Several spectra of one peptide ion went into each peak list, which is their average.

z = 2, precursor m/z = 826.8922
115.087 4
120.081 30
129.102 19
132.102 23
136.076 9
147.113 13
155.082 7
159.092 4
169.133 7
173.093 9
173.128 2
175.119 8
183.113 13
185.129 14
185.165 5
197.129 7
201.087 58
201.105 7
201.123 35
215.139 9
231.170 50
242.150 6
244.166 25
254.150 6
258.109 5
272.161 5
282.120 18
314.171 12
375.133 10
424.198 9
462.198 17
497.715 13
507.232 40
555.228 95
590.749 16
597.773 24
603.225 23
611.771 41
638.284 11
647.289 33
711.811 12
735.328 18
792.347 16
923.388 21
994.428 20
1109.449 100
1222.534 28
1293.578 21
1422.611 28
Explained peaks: 132.10 = y1 +L, 231.17 = y2 +V, 282.12 = b3 +SGH, 507.23 = b6 +PGA, 735.33 = b8 +PM, 792.35 = b9 +G, 923.39 = b10 +M, 462.20 = b10 2+, 994.43 = b11 +A, 497.72 = b11 2+, 1109.45 = b12 +D, 555.23 = b12 2+, 1222.53 = b13 +I, 611.77 = b13 2+, 1293.58 = b14 +A, 647.29 = b14 2+, 1422.61 = b15 +E, 711.81 = b15 2+, 638.28 = b14-H2O 2+, 155.08 = internal PG, 173.09 = internal AE-CO, 185.13 = internal IA, 201.09 = internal AE, 314.17 = internal IAE, 375.13 = internal GMAD, 603.23 = internal PMGMAD
Rank 1: SGHPGAPMGMADIAEVL
Assignment confidence: secure
Other contenders: none close
Chemical formula: C70H113N19O23S2
Theoretical neutral mass: 1651.7698 Da
Share of listed intensity explained: 73%
Bond coverage: 11 of 16
Order taken from the database: S1-H3, P4-A6, P7-M8

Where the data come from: Material from Escherichia coli was analysed. Peptide fragmentation: HCD.